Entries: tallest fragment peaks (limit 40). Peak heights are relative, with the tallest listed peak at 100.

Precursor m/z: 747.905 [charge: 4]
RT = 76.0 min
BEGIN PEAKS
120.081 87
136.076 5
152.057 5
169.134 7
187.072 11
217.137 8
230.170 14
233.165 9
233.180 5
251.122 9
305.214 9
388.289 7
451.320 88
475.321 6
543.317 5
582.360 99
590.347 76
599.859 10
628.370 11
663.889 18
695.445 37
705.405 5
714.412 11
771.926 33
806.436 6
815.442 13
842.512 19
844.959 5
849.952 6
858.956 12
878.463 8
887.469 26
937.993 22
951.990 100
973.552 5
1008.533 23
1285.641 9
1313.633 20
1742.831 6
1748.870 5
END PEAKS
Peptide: (+304.21)-GLDPERIIGATDSSGELMFLMK(+304.21)
Probability correct: 0.99
Mods: a TMTpro tag on the N-terminus and a TMTpro tag on K22 | Elemental formula: C119[13C]14H220N28[15N]4O40S2 | Intensity explained: 84% | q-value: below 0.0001 | Protein's organism: Homo sapiens | Residues the ladder does not order: G1-L2, P4-I7
Ions assigned: 451.320 y1 | 582.360 y2 | 695.445 y3 | 842.512 y4 | 973.552 y5 | 475.321 b2 | 590.347 b3 | 543.317 b7++ | 599.859 b8++ | 628.370 b9++ | 663.889 b10++ | 714.412 b11++ | 771.926 b12++ | 815.442 b13++ | 858.956 b14++ | 887.469 b15++ | 951.990 b16++ | 1008.533 b17++ | 705.405 b11-H2O++ | 806.436 b13-H2O++ | 849.952 b14-H2O++ | 878.463 b15-H2O++ | 187.072 int GE | 120.081 imm(F) | 305.214 intact tag

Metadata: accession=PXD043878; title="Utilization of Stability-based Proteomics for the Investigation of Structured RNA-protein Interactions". The analysed material came from Homo sapiens. Sample details: strain: LNCaP; material: nuclear lysate. Proteins were proteolysed with trypsin. Acquisition: HCD on Orbitrap Exploris 480.